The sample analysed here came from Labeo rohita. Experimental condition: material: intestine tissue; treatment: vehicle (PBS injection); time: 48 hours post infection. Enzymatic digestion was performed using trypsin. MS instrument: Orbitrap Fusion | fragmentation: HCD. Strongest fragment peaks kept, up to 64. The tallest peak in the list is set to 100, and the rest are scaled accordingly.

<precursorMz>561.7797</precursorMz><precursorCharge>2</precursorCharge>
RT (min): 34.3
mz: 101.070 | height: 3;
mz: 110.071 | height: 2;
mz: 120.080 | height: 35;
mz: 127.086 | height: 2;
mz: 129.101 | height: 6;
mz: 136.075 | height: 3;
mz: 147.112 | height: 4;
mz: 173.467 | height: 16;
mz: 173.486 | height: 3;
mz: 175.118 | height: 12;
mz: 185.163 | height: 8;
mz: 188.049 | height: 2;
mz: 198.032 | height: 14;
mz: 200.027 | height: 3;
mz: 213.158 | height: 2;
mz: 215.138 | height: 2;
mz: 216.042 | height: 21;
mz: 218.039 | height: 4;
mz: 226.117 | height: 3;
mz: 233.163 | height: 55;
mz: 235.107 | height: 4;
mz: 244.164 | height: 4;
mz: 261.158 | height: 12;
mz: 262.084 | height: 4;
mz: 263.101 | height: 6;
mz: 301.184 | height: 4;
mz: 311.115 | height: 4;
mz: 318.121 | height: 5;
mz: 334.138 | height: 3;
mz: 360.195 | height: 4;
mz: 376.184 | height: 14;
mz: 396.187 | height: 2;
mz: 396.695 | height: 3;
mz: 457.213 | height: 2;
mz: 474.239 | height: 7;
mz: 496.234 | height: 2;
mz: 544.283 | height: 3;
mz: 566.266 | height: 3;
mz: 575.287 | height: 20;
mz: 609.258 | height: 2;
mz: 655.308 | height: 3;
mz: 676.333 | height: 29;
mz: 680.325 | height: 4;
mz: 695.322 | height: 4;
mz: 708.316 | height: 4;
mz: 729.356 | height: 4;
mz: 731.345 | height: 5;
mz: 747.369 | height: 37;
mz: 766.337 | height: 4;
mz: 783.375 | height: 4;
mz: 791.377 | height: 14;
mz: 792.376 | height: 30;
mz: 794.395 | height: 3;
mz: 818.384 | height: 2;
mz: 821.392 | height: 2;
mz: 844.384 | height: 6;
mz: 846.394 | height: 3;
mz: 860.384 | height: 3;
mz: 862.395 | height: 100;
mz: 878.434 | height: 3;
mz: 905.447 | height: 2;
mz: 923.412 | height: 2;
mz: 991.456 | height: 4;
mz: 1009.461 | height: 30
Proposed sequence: IFDATTNNAR
Est. probability: 0.99
PTMs: none | Elemental formula: C47H75N15O17 | Theoretical neutral mass: 1121.5465 Da | Precursor error: -1.5 ppm | Intensity explained: 63% | Backbone bonds with an ion: 8 of 9 | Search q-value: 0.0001 | Protein match: Type I cytoskeletal 18 (ROHU_030168, A0A498L7I0) | Position in protein: 147-156 | Organism: Labeo rohita | Residues whose order the peaks leave open: N8-A9
Marked peaks: 120.080 is F immonium, 175.118 is y1, 233.163 is a2, 235.107 is FD-CO internal, 261.158 is b2, 263.101 is FD internal, 334.138 is FDA internal, 360.195 is y3, 376.184 is b3, 457.213 is y4-NH3, 474.239 is y4, 496.234 is y9-H2O++, 575.287 is y5, 676.333 is y6, 729.356 is y7-H2O, 747.369 is y7, 844.384 is y8-H2O, 862.395 is y8, 991.456 is y9-H2O, 1009.461 is y9